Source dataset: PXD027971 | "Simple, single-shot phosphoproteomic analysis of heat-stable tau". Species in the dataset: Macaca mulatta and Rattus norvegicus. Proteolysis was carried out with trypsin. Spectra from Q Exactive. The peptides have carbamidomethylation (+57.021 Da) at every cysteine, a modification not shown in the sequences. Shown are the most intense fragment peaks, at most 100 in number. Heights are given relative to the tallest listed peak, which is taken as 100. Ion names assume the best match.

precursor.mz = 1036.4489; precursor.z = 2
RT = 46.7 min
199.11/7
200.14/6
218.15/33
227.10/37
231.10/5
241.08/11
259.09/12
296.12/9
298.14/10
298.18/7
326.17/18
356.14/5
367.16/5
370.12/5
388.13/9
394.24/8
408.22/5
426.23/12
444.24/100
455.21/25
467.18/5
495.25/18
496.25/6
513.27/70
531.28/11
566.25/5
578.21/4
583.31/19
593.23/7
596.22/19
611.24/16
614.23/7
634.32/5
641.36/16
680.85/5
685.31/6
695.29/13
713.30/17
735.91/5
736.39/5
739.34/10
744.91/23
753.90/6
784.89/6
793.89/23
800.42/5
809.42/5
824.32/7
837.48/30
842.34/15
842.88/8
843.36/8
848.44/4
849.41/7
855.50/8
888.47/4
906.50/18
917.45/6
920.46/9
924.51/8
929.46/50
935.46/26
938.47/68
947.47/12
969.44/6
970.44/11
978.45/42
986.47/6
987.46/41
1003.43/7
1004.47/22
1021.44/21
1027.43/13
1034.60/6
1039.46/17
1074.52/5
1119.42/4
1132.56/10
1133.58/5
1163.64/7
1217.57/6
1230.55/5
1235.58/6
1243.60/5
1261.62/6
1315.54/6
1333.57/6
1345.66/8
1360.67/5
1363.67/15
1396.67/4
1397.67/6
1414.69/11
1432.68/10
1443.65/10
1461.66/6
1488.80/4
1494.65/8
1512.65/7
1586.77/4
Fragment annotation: {"y2 +AK": 218.15, "y4 +PE": 444.24, "y5 +S[Phospho]": 611.24, "y6 +K": 739.34, "y8 +PV": 935.46, "y10 +KS[Phospho]": 1230.55, "y14^2": 842.88, "b2 +EE": 259.09, "b3 +E": 388.13, "b5 +PE": 614.23, "b6 +V": 713.30, "b7 +E": 842.34, "b8 +K": 970.44, "b12": 1461.66, "y2-18": 200.14, "y4-18": 426.23, "y5-98": 513.27, "y5-18": 593.23, "y6-98": 641.36, "y8-98": 837.48, "y8-18": 917.45, "y9-98": 1004.47, "y10-98": 1132.56, "y11-98": 1261.62, "y12-98": 1360.67, "y12-98^2": 680.85, "y14-98": 1586.77, "y14-98^2": 793.89, "b2-18": 241.08, "b3-18": 370.12, "b4-18": 467.18, "b5-18": 596.22, "b6-18": 695.29, "b7-18": 824.32, "b9-98": 1039.46, "b9-18": 1119.42, "b11-98": 1235.58, "b11-18": 1315.54, "b12-98": 1363.67, "b12-18": 1443.65, "a2": 231.10, "a6": 685.31, "prec-98^2": 987.46, "prec-18^2": 1027.43, "EP-28 internal": 199.11, "EP internal": 227.10, "PEA internal": 298.14, "PEV internal": 326.17, "EEP internal": 356.14, "EPEV internal": 455.21, "PEVEK internal": 583.31}
Candidate: EEEPEVEKS[Phospho]PVKS[Phospho]PEAK
Conf.: 0.99
Next best: none close
Elemental formula: C82H136N20O38P2
Monoisotopic mass: 2070.8800 Da
Error: +1.6 ppm
Matched intensity: 61%
Species: Rattus norvegicus
Measured neutral mass: 2070.883 Da
Order not fixed by the main ion series: P4-E5, P10-V11, P14-E15, A16-K17